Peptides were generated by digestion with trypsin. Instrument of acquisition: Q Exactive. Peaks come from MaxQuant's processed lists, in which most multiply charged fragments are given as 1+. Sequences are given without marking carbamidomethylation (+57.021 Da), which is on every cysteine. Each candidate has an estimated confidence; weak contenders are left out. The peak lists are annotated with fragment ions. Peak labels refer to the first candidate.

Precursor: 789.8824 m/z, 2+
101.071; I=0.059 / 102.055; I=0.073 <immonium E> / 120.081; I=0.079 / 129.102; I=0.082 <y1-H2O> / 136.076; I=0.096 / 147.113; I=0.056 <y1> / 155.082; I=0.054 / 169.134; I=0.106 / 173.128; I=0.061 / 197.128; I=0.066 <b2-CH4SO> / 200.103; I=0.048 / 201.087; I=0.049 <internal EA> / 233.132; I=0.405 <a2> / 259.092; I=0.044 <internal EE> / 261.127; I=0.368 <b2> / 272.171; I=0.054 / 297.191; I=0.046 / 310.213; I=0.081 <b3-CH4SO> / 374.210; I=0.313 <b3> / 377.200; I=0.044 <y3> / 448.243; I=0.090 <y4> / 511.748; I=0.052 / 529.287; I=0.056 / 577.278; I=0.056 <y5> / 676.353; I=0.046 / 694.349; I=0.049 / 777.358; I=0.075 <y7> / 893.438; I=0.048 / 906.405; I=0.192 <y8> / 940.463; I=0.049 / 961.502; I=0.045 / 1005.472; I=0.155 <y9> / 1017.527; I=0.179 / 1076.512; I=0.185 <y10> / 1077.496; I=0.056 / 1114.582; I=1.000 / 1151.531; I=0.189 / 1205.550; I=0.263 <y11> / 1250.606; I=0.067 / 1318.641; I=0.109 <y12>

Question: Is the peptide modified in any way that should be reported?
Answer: Yes, namely oxidation on M1.

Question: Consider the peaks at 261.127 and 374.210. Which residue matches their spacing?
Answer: Gap of 113.083 observed, consistent with residue mass 113.084 for leucine or isoleucine (L/I).

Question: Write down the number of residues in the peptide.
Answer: Residue count: 14.

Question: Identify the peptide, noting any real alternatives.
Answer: M[Oxidation]LLEAVEEAEATEK
Posterior probability: 0.99

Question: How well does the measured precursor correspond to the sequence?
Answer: The error is +0.5 ppm, given a calculated m/z of 789.8820.

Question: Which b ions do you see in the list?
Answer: b2 and b3.

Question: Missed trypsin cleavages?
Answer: It has none.